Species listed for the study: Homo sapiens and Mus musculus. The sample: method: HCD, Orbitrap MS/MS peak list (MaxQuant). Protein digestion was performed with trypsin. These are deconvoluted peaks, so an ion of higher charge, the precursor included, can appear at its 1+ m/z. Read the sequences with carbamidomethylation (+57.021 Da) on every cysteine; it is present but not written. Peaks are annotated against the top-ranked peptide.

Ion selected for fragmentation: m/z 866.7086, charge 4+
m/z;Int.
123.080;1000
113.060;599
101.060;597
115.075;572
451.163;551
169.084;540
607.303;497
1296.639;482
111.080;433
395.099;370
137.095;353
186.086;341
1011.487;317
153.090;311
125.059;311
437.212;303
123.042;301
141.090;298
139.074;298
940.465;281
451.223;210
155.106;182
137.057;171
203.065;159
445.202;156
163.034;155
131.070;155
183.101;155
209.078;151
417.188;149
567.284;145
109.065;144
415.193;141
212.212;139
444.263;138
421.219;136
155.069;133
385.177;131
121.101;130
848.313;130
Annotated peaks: 607.303: y6, 940.465: y9 +SFV, 186.086: b2 +AN, 567.284: b6
Peptide matches: {"ANPVANPVTVTAPFIFTSGEVINLASFVSSANTK": "60%", "anything else": "40%"}